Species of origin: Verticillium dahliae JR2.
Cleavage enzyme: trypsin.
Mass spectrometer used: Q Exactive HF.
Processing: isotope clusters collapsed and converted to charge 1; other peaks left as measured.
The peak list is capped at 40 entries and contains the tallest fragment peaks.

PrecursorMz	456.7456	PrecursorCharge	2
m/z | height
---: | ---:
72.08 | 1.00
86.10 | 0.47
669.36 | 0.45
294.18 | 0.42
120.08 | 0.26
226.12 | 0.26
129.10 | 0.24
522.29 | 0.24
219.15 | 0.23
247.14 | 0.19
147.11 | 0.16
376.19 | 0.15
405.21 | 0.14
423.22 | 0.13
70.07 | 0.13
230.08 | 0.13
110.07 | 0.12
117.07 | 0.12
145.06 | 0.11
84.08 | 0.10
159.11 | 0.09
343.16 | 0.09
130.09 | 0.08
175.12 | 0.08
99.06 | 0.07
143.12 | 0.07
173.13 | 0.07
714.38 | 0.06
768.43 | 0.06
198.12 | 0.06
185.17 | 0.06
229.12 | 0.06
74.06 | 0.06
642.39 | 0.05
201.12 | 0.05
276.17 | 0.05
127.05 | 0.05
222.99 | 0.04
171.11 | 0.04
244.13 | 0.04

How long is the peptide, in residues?
It has 8 residues.

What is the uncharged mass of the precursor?
911.477 Da, found by subtracting 1.00728 from the m/z and multiplying the difference by 2.

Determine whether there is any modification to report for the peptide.
No, none to report.

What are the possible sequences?
GSVFVEFK (confident, 99%)

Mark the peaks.
m/z 72.08: immonium V
m/z 84.08: immonium K-NH3
m/z 117.07: a2
m/z 120.08: immonium F
m/z 127.05: b2-H2O
m/z 129.10: y1-H2O
m/z 130.09: y1-NH3
m/z 145.06: b2
m/z 147.11: y1
m/z 201.12: internal VE-CO
m/z 219.15: internal VF-CO
m/z 226.12: b3-H2O
m/z 229.12: internal VE
m/z 244.13: b3
m/z 247.14: internal VF
m/z 276.17: y2-H2O
m/z 294.18: y2
m/z 376.19: internal FVE
m/z 405.21: y3-H2O
m/z 423.22: y3
m/z 522.29: y4
m/z 669.36: y5
m/z 768.43: y6

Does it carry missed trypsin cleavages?
No, none.

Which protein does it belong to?
Lupus La protein (BJF96_g3550, A0A2J8FMR1), residues 233 to 240.

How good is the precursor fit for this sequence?
Since the calculated m/z is 456.7449, the error works out to +1.5 ppm.